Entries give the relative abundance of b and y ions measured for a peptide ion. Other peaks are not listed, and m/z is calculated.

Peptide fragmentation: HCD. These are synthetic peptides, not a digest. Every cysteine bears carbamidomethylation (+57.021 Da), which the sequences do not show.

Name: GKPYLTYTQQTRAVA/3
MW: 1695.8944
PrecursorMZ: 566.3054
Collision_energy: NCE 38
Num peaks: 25
186.124 55 b2+
189.123 7 y2+
260.160 1 y3+
283.176 3 b3+
330.689 2 b6++
387.217 3 y7++
412.221 4 b7++
416.262 17 y4+
446.240 6 b4+
462.745 2 b8++
517.309 70 y5+
559.324 15 b5+
645.368 100 y6+
660.372 18 b6+
719.378 5 b12++
754.896 1 b13++
756.396 32 y13++
773.426 43 y7+
823.435 10 b7+
874.474 25 y8+
924.483 3 b8+
1037.537 6 y9+
1138.585 5 y10+
1251.669 4 y11+
1414.733 1 y12+

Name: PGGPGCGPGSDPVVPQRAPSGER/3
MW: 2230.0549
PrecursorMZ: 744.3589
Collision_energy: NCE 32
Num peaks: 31
155.081 5 b2+
175.119 7 y1+
212.103 7 b3+
309.156 1 b4+
366.177 3 b5+
386.707 1 y7++
499.262 9 y9++
526.208 6 b6+
545.268 2 y5+
548.797 2 y10++
583.229 2 b7+
598.331 1 y11++
616.305 2 y6+
646.857 100 y12++
747.887 2 y14++
776.397 3 y15++
824.336 1 b10+
824.924 19 y16++
853.434 25 y17++
933.450 6 y18++
935.947 1 b20++
939.362 10 b11+
961.961 6 y19++
997.517 1 y9+
1010.487 2 y20++
1028.979 1 b22++
1038.998 2 y21++
1067.508 4 y22++
1135.484 1 b13+
1234.552 1 b14+
1292.707 1 y12+

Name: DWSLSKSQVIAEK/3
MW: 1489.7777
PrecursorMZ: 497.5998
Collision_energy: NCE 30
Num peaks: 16
147.113 24 y1+
230.642 2 y4++
276.155 9 y2+
302.114 32 b2+
347.193 30 y3+
389.146 3 b3+
451.769 15 y8++
460.277 17 y4+
495.285 43 y9++
551.827 16 y10++
559.345 9 y5+
595.343 100 y11++
687.404 3 y6+
774.436 41 y7+
902.531 9 y8+
989.563 29 y9+

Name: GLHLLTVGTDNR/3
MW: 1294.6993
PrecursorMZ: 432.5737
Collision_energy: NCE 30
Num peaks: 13
171.113 6 b2+
175.119 11 y1+
253.122 3 y4++
289.162 56 y2+
308.172 22 b3+
318.197 2 b6++
404.189 26 y3+
421.256 23 b4+
505.237 18 y4+
534.340 19 b5+
562.258 100 y5+
635.388 26 b6+
661.326 10 y6+

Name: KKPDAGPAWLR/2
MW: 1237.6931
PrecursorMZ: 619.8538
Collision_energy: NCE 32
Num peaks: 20
175.119 7 y1+
257.197 16 b2+
288.203 1 y2+
321.690 1 y5++
354.250 1 b3+
469.277 1 b4+
474.282 1 y3+
476.256 1 b9++
491.759 21 y9++
540.314 1 b5+
555.806 16 y10++
597.336 1 b6+
642.372 7 y5+
699.394 9 y6+
765.425 1 b8+
770.431 33 y7+
885.458 11 y8+
951.505 1 b9+
982.510 100 y9+
1110.605 2 y10+

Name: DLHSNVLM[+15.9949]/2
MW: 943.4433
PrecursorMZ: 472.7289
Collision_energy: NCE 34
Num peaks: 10
166.053 100 y1+
229.118 1 b2+
279.137 20 y2+
333.664 1 b6++
366.177 23 b3+
453.209 9 b4+
567.252 35 b5+
579.281 2 y5+
666.321 64 b6+
779.405 8 b7+

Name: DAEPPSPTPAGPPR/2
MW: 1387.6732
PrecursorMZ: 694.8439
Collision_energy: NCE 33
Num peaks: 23
175.119 1 y1+
187.071 5 b2+
272.172 1 y2+
316.114 2 b3+
348.195 1 y7++
369.224 1 y3+
396.722 3 y8++
413.167 1 b4+
426.246 1 y4+
440.238 1 y9++
488.764 7 y10++
497.283 1 y5+
510.219 1 b5+
537.291 100 y11++
594.336 6 y6+
597.251 1 b6+
695.383 3 y7+
792.436 12 y8+
795.352 1 b8+
879.468 5 y9+
976.521 13 y10+
1020.463 1 b11+
1073.574 7 y11+

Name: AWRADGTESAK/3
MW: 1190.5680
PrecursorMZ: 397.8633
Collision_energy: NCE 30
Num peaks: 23
147.113 37 y1+
207.616 3 b3++
218.150 16 y2+
258.124 5 b2+
268.140 3 y5++
300.648 2 b5++
305.182 30 y3+
329.159 1 b6++
379.683 1 b7++
414.225 8 b3+
434.225 16 y4+
467.733 48 y9++
485.262 3 b4+
535.272 5 y5+
560.773 100 y10++
592.294 13 y6+
600.289 10 b5+
657.310 11 b6+
707.321 3 y7+
758.358 4 b7+
778.358 3 y8+
887.401 2 b8+
974.433 7 b9+

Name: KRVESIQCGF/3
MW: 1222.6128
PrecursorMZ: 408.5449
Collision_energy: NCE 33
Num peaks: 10
166.086 100 y1+
223.108 17 y2+
285.203 3 b2+
300.677 6 b5++
357.219 21 b6++
421.248 15 b7++
513.314 13 b4+
600.346 18 b5+
713.430 24 b6+
841.489 14 b7+

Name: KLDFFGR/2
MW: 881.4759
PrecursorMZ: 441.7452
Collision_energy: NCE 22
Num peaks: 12
175.119 2 y1+
232.140 3 y2+
242.186 12 b2+
357.213 11 b3+
377.698 1 y6++
379.209 8 y3+
504.282 2 b4+
526.277 31 y4+
641.304 100 y5+
651.350 1 b5+
708.372 1 b6+
754.388 94 y6+

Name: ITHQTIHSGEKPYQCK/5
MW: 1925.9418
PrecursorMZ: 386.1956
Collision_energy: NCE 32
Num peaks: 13
147.113 25 y1+
307.143 59 y2+
348.163 44 y5++
411.861 20 y10+++
412.210 25 y6++
435.202 16 y3+
505.242 23 y8++
548.758 38 y9++
581.304 11 b5+
598.265 39 y4+
617.288 19 y10++
695.318 100 y5+
823.413 14 y6+

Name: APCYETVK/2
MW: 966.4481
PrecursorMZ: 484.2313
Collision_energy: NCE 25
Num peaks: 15
147.113 4 y1+
169.097 6 b2+
246.181 1 y2+
329.128 3 b3+
347.229 2 y3+
400.186 8 y6++
448.713 100 y7++
476.271 2 y4+
492.191 1 b4+
621.234 1 b5+
639.335 7 y5+
722.281 1 b6+
799.365 19 y6+
821.350 1 b7+
896.418 4 y7+